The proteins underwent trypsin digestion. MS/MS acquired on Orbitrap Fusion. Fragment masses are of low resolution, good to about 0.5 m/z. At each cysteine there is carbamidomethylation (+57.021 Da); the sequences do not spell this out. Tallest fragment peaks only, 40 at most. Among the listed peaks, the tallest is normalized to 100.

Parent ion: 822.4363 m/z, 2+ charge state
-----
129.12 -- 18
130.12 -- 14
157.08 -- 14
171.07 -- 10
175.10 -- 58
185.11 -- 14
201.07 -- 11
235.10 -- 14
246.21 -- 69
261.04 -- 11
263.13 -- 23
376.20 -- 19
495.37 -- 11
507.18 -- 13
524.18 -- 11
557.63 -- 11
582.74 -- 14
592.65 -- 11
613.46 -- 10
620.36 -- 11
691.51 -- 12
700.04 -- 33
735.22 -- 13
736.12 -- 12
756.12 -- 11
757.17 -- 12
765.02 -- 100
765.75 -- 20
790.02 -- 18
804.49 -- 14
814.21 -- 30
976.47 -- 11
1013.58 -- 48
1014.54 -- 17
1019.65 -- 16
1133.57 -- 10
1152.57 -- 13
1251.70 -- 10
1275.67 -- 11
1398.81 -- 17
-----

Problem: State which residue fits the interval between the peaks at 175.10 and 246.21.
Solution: With a residue mass of 71.04, alanine (A) matches the gap of 71.11.

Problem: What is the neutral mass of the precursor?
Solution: 1642.858 Da, the result of (m/z minus 1.00728) times 2.

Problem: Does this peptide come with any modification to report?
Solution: None.

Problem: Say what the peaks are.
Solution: 175.10 is y1 +R, 246.21 is y2 +A, 1013.58 is y8, 691.51 is y11 2+ +IVR, 765.02 is y12 2+ +F, 263.13 is b2 +DF, 376.20 is b3 +I, 1019.65 is b8, 1398.81 is b11 +IHE, 700.04 is b11 2+, 157.08 is y1-H2O, 495.37 is y4-NH3, 1152.57 is y9-NH3, 756.12 is y12-H2O 2+, 613.46 is b5-H2O, 235.10 is a2, 1251.70 is b10-H2O or y10-NH3, 1014.54 is y8 13C

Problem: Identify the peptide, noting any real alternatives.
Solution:
- DFIVRPYQIHEAR, probability 99%

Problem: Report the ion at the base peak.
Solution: mz=765.02; ion=y12 2+; description=the last 12 residues (FIVRPYQIHEAR), charge 2+

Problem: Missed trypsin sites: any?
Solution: The peptide contains none.

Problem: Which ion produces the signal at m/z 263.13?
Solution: At m/z 263.13: b2, corresponding to the first 2 residues (DF), charge 1+.